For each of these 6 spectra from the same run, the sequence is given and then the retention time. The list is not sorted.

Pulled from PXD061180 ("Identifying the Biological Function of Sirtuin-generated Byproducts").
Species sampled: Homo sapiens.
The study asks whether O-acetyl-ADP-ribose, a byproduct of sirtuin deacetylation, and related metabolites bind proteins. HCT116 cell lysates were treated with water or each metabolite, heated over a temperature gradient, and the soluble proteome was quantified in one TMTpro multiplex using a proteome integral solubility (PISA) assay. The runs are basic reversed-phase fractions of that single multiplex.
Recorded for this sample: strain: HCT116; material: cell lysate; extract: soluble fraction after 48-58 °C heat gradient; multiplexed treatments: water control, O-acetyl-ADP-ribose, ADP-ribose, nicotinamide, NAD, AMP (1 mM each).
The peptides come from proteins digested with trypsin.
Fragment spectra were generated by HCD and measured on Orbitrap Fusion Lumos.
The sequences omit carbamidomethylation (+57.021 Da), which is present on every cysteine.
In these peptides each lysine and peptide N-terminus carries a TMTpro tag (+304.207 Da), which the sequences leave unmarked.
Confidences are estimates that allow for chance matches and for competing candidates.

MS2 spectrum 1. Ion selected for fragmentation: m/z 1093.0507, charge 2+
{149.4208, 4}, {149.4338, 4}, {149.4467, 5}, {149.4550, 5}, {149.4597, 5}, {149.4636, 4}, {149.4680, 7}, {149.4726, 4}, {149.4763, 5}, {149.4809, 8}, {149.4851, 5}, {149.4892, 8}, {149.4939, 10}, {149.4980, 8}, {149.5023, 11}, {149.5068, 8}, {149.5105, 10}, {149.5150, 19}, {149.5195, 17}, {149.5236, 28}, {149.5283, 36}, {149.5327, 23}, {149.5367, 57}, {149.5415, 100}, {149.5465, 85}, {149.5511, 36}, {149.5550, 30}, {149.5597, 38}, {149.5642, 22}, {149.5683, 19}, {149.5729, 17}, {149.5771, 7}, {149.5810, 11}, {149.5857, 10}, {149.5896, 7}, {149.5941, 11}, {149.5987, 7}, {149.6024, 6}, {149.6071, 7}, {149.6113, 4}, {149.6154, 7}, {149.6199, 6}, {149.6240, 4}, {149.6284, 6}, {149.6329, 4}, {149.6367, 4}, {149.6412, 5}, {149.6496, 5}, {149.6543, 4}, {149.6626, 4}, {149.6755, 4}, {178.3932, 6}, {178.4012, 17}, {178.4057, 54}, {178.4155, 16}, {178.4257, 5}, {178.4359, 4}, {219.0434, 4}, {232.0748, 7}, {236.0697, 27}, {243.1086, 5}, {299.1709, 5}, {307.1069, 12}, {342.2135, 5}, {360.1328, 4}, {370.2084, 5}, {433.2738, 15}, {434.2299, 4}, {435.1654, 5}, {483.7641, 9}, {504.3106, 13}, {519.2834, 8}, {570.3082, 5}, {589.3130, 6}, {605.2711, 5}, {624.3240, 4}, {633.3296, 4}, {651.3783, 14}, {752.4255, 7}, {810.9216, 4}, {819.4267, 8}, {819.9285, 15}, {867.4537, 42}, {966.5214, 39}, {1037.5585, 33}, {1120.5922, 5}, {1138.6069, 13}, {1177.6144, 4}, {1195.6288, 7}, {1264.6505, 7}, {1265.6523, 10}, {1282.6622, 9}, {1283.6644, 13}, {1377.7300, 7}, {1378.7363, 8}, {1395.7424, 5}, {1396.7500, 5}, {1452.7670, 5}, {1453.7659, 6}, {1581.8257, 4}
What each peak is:
mz,ion
236.0697,y2
307.1069,y3
435.1654,y5
605.2711,y7
433.2738,b1
504.3106,b2
651.3783,b3
752.4255,b4
867.4537,b5
966.5214,b6
1037.5585,b7
1138.6069,b8
1195.6288,b9
1282.6622,b10
1395.7424,b11
1452.7670,b12
360.1328,y4-H2O
1120.5922,b8-H2O
1177.6144,b9-H2O
1264.6505,b10-H2O
1377.7300,b11-H2O
243.1086,internal GQG
299.1709,internal LGQ
1265.6523,b10-H2O M+1
1283.6644,b10 M+1
1378.7363,b11-H2O M+1
1396.7500,b11 M+1
1453.7659,b12 M+1
Putative IDs:
1. QAFTDVATGSLGQGLGAACG (confidence 99%)
Recorded at 65.8 min

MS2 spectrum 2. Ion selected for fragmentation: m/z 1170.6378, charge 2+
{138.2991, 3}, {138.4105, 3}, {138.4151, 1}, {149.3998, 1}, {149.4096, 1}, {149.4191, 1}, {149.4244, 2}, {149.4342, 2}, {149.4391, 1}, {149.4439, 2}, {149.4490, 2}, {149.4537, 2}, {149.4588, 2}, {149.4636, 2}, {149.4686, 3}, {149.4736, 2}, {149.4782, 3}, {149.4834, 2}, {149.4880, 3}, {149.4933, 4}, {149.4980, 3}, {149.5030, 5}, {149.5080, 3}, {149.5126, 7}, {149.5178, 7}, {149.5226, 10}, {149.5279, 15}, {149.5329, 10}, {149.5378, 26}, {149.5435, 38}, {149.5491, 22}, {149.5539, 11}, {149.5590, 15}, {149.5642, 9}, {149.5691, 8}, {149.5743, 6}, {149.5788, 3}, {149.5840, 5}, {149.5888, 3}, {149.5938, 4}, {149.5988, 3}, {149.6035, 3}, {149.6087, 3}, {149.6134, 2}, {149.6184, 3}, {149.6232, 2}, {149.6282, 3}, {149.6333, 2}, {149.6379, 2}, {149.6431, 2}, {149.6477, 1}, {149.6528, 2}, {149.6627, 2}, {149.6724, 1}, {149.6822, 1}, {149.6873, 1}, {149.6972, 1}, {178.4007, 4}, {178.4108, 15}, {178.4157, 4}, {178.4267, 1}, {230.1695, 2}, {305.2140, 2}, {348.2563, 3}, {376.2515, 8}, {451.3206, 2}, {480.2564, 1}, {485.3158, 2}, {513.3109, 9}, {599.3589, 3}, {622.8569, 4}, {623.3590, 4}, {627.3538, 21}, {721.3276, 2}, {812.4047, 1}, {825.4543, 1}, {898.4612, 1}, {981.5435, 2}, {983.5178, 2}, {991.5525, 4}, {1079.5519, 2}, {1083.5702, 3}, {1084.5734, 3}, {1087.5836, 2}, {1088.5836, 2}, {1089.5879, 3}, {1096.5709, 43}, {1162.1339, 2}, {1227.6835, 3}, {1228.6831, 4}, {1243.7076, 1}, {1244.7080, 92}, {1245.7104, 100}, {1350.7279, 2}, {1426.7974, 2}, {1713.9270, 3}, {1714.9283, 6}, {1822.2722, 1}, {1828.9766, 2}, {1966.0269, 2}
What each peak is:
mz,ion
451.3206,y1
991.5525,y5
1244.7080,y7
622.8569,y7++
1713.9270,y12
376.2515,b1
513.3109,b2
627.3538,b3
825.4543,b5
981.5435,b7
1096.5709,b8
1227.6835,y7-NH3
1079.5519,b8-NH3
348.2563,a1
485.3158,a2
599.3589,a3
1162.1339,prec-NH3++
480.2564,internal PRPE
305.2140,tag ion
623.3590,y7++ M+1
1228.6831,y7-NH3 M+1
1245.7104,y7 M+1
1714.9283,y12 M+1
Putative IDs:
1. AHNPTGVDPRPEQWK (confidence 99%)
Recorded at 15.5 min

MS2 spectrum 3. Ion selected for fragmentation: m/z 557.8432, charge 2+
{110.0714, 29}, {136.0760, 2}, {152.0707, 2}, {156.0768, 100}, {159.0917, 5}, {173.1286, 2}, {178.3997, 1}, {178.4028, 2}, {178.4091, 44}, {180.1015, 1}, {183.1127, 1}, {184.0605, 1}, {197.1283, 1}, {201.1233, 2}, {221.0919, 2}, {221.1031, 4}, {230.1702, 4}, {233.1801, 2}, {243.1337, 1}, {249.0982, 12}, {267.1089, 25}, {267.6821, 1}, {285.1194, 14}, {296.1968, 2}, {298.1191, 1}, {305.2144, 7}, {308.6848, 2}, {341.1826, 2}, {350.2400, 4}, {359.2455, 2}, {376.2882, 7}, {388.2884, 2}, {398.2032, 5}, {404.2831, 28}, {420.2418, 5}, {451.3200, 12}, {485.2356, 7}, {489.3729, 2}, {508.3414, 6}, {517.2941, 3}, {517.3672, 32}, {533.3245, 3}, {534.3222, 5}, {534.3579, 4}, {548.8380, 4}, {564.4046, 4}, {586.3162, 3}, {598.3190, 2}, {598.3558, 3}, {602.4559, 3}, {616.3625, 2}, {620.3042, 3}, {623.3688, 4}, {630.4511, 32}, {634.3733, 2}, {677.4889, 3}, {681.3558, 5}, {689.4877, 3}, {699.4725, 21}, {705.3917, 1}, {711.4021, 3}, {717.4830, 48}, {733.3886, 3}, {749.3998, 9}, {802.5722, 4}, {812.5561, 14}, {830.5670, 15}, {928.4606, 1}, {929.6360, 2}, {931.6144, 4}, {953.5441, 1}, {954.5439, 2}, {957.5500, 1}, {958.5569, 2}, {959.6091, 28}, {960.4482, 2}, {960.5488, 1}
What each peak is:
mz,ion
156.0768,y1
285.1194,y2
398.2032,y3
485.2356,y4
598.3190,y5
711.4021,y6
404.2831,b1
517.3672,b2
630.4511,b3
717.4830,b4
830.5670,b5
959.6091,b6
267.1089,y2-H2O
699.4725,b4-H2O
812.5561,b5-H2O
376.2882,a1
489.3729,a2
602.4559,a3
689.4877,a4
802.5722,a5
931.6144,a6
548.8380,prec-H2O++
173.1286,internal LS-CO
183.1127,internal LS-H2O
201.1233,internal LS
243.1337,internal LE
110.0714,imm(H)
305.2144,tag ion
Putative IDs:
1. VLLSLEH (confidence 99%)
Recorded at 54.1 min

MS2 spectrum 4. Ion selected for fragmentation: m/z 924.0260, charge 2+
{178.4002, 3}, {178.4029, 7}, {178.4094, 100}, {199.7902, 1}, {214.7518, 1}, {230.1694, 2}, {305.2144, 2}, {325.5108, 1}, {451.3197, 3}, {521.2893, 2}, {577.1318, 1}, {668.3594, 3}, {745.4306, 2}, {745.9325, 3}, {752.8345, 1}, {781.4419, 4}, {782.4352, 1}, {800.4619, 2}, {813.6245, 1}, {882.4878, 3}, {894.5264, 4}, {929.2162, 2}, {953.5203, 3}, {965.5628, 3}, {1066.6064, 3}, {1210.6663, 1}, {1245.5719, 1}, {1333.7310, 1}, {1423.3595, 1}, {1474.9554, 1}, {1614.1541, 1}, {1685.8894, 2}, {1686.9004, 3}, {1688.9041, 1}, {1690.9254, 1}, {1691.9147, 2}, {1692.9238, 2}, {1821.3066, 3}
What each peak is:
mz,ion
451.3197,y1
882.4878,y6
953.5203,y7
521.2893,b2
668.3594,b3
781.4419,b4
894.5264,b5
965.5628,b6
1066.6064,b7
1210.6663,b9
305.2144,tag ion
Putative IDs:
1. SEFILATGSADK (confidence 99%)
Recorded at 50.2 min

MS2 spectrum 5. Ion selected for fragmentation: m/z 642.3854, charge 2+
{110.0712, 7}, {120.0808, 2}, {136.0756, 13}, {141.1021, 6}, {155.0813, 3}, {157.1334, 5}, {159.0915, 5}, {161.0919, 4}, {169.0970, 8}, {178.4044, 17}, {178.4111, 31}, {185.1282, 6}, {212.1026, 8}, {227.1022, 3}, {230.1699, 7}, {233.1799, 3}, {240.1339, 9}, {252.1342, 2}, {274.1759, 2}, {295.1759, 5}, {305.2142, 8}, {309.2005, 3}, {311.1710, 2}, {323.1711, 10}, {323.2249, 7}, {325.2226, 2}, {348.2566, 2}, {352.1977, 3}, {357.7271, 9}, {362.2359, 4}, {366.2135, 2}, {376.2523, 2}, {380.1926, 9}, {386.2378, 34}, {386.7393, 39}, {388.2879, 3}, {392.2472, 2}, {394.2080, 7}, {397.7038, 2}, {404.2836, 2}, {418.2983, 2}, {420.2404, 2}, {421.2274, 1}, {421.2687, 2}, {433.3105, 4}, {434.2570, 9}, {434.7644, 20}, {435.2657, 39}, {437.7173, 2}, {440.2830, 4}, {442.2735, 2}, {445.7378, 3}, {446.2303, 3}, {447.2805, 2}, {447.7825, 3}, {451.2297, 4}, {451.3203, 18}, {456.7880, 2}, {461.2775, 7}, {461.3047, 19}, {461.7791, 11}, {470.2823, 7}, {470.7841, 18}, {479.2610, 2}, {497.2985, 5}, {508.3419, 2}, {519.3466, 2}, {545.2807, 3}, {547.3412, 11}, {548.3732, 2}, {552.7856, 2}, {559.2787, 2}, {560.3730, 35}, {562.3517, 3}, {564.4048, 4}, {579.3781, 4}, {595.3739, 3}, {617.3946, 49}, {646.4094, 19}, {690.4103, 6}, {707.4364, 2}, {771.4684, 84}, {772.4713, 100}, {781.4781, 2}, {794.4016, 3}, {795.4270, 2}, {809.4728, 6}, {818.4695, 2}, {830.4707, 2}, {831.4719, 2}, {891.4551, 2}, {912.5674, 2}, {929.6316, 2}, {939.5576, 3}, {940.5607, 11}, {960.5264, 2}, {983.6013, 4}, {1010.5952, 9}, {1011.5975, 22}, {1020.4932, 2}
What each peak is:
mz,ion
161.0919,y2
274.1759,y3
362.2359,b1
461.3047,b2
560.3730,b3
617.3946,b4
771.4684,b6
939.5576,b8
1010.5952,b9
433.3105,a2
212.1026,internal GPG
240.1339,internal PAA
252.1342,internal PGP
311.1710,internal VGPG
323.1711,internal PGPA
394.2080,internal PGPAA
305.2142,tag ion
Putative IDs:
1. GVVGPGPAAIAA (confidence 99%)
Recorded at 45.4 min

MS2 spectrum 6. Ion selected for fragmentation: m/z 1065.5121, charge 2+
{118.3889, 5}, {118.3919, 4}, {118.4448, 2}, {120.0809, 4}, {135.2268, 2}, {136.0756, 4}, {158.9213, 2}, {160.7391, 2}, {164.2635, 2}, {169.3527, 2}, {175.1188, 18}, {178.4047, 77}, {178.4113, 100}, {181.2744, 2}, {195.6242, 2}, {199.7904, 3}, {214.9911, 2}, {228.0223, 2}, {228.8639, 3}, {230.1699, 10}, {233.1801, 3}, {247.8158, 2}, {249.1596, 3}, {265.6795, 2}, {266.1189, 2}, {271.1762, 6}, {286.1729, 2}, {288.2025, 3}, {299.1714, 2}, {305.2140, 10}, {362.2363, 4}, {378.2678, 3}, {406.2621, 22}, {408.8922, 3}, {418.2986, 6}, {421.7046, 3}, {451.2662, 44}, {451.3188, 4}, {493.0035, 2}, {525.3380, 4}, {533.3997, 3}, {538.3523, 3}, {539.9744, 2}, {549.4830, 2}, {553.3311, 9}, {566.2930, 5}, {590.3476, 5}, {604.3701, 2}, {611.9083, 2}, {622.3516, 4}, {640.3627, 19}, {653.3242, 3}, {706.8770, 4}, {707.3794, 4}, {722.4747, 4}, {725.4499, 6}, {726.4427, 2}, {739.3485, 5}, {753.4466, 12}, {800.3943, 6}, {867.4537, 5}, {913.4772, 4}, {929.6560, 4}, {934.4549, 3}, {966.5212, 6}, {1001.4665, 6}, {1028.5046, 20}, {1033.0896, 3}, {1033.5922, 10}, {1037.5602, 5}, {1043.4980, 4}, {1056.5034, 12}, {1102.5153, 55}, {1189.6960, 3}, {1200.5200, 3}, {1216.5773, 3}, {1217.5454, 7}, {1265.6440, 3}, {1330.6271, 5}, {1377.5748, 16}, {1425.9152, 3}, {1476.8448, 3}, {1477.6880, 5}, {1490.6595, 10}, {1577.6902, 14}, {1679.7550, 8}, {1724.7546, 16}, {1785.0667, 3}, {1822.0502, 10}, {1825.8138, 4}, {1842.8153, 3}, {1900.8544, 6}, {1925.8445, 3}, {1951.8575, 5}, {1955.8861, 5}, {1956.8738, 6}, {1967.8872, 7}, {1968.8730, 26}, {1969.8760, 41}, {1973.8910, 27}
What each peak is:
mz,ion
175.1188,y1
288.2025,y2
451.2662,y3
566.2930,y4
653.3242,y5
800.3943,y6
1001.4665,y8
1102.5153,y9
1217.5454,y10
1377.5748,y11
1490.6595,y12
1577.6902,y13
1724.7546,y14
406.2621,b1
553.3311,b2
640.3627,b3
753.4466,b4
913.4772,b5
1028.5046,b6
1216.5773,b8
1330.6271,b9
1477.6880,b10
1679.7550,b12
1842.8153,b13
1955.8861,b14
271.1762,y2-NH3
1200.5200,y10-NH3
622.3516,b3-H2O
378.2678,a1
525.3380,a2
725.4499,a4
1056.5034,prec-H2O++
120.0809,imm(F)
136.0756,imm(Y)
305.2140,tag ion
1956.8738,b14 M+1
Putative IDs:
1. TFSICDTSNFSDYIR (confidence 99%)
Recorded at 69.9 min